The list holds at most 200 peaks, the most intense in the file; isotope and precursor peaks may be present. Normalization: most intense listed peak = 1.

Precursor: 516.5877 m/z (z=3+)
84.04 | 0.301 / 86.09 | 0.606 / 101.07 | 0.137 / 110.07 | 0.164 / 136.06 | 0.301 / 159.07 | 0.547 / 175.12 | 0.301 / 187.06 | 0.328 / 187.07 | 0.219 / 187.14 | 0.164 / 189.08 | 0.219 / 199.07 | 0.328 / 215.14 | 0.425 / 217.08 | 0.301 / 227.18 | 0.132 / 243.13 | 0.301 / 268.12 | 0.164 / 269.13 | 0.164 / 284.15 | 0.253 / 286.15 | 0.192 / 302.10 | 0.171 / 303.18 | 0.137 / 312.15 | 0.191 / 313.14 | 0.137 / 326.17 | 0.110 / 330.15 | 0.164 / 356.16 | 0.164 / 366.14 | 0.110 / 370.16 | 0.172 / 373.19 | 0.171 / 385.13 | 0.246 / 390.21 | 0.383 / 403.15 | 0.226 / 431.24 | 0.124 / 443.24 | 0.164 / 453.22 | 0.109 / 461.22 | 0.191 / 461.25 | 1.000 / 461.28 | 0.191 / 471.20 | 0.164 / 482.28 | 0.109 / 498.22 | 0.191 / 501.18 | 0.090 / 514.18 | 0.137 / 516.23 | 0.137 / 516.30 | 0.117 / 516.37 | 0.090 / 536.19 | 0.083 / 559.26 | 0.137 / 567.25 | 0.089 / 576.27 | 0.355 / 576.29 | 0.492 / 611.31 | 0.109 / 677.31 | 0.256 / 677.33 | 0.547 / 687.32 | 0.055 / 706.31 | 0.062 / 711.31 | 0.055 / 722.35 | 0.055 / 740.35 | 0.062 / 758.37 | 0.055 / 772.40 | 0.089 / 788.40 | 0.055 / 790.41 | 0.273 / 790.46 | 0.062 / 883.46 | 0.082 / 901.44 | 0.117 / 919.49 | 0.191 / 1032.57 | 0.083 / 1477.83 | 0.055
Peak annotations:
- 461.25: y(4)
- 677.33: y(6)
- 390.21: y(3)
- 576.27: y(5)
- 790.41: y(7)
- 385.13: b(4)-H2O
- 403.15: b(4)
- 187.07: b(2)
- 286.15: y(2)-NH3
- 498.22: b(5)-H2O
- 302.10: b(3)
- 373.19: y(3)-NH3
- 330.15: y(6)-H2O(2+)
- 443.24: y(4)-H2O
- 303.18: y(2)
- 559.26: y(5)-NH3
- 901.44: y(8)-H2O
- 611.31: b(6)-H2O
- 772.40: y(7)-H2O
- 740.35: b(7)-H2O
- 758.37: b(7)
First choice: DADTLLELTDASQR
Chance of being right: 0.99
Could also be: none found
Modifications: none; Bonds covered: 9 of 13; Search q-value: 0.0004; Precursor neutral mass: 1546.741 Da

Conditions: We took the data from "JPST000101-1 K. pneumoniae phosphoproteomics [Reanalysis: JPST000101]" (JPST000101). Sampled organism(s): Klebsiella pneumoniae. Digest: trypsin. The measurements were made on TripleTOF 5600.